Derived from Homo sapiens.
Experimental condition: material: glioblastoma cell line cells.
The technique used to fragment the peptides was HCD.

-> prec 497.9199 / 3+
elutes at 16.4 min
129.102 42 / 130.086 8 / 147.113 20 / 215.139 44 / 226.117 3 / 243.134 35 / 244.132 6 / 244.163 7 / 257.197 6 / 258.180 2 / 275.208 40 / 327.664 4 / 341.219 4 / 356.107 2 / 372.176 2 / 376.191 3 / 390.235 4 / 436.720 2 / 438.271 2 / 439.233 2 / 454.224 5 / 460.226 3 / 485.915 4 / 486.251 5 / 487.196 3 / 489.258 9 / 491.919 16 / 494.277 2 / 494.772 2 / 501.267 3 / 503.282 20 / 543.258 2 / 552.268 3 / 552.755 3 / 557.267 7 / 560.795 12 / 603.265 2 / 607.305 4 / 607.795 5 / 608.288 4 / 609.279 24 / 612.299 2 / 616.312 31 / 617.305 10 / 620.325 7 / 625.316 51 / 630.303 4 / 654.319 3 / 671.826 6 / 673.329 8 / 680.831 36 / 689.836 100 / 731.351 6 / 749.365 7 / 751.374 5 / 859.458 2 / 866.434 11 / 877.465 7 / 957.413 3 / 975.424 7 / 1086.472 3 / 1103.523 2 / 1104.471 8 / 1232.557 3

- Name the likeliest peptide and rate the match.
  {"IEEDKKETEDKK": 0.90}

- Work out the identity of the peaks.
  y1-H2O = 129.102; y1-NH3 = 130.086; y1 = 147.113; a2 = 215.139; b2 = 243.134; y2-H2O = 257.197; y2-NH3 = 258.180; y2 = 275.208; b3 = 372.176; y3 = 390.235; b7++ = 436.720; y7++ = 439.233; y11+++ = 460.226; p-H2O+++ = 491.919; y8-H2O++ = 494.277; y8-NH3++ = 494.772; y4-H2O = 501.267; y8++ = 503.282; b9-NH3++ = 543.258; y9++ = 560.795; b10++ = 609.279; y10-H2O++ = 616.312; y5 = 620.325; y10++ = 625.316; b11++ = 673.329; y11-H2O++ = 680.831; y11++ = 689.836; y6-H2O = 731.351; y6 = 749.365; y7-H2O = 859.458; y7 = 877.465